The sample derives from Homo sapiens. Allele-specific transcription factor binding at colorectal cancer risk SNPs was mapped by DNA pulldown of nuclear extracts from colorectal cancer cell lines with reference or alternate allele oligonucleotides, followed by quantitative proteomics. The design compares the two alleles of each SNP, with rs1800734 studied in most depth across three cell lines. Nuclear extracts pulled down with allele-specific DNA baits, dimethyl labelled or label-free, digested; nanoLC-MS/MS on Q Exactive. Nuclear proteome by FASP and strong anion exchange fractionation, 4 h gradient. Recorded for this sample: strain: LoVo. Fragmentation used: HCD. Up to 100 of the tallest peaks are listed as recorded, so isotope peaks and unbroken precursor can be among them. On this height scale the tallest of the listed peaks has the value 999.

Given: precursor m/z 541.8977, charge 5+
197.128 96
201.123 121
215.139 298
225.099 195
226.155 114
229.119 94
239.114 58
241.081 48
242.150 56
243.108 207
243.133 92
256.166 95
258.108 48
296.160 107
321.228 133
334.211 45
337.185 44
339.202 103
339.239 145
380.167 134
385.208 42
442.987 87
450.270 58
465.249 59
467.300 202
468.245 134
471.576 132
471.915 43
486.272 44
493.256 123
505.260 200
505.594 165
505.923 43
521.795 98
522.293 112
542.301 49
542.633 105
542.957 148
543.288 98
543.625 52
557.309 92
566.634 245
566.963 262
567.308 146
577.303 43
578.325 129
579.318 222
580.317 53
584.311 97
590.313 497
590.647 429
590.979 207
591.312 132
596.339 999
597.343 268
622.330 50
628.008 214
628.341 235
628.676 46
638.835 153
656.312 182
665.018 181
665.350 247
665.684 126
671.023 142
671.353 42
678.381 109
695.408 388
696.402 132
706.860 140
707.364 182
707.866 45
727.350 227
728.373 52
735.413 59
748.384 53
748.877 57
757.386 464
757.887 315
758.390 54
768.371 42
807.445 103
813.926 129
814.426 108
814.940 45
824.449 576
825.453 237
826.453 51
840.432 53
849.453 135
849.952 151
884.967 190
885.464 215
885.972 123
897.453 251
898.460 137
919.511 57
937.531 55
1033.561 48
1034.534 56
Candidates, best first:
1. KPLQEVEIAAITHGALHGLAYLHSH: 99%
Theoretical neutral mass: 2704.4449 Da; Precursor mass error: +2.7 ppm; Bonds covered: 18 of 24; Protein match: Serine/threonine-protein kinase TAO3 (TAOK3, Q9H2K8); Protein positions: 117-141; Organism: Homo sapiens; Order taken from the database: K1-P2, H13-H17, S24-H25
Matched peaks: 596.34 b5, 824.45 b7, 590.31 y17^3, 757.39 y14^2, 590.65 y17^3 13C, 695.41 b6, 757.89 y14^2 13C, 215.14 int. IT, 597.34 b5 13C, 566.96 y16^3 13C, 897.45 y8, 566.63 y16^3, 825.45 b7 13C, 628.34 y18^3 13C, 727.35 y6, 579.32 b5-NH3, 885.46 y17^2 13C, 628.01 y18^3, 590.98 y17^3 13C2, 243.11 y2, 467.30 b4, 505.26 y14^3, 225.10 y2-H2O, 884.97 y17^2, 656.31 y5, 707.36 y13^2 13C, 505.59 y14^3 13C, 849.95 y16^2 13C, 339.24 b3, 671.02 y19^3, 706.86 y13^2, 898.46 y8 13C, 849.45 y16^2, 468.25 int. PLQE, 380.17 y3, 321.23 b3-H2O, 591.31 y17^3 13C3, 471.58 y13^3, 578.33 b5-H2O, 813.93 y15^2, 493.26 y4, 885.97 y17^2 13C2, 201.12 int. EV-CO, 226.16 b2, 678.38 b6-NH3, 814.43 y15^2 13C, 339.20 b6-H2O^2, 197.13 int. IT-H2O, 256.17 int. IAA, 229.12 int. EV, 243.13 int. EI, 735.41 b14-H2O^2, 239.11 int. TH, 450.27 b4-NH3, 919.51 b8-H2O, 242.15 int. LQ, 937.53 b8, 758.39 y14^2 13C2, 748.38 y14-H2O^2, 580.32 b5-NH3 13C, 840.43 y7, 826.45 b7 13C2, 258.11 int. QE, 628.68 y18^3 13C2, 707.87 y13^2 13C2, 671.35 y19^3 13C, 385.21 int. EIAA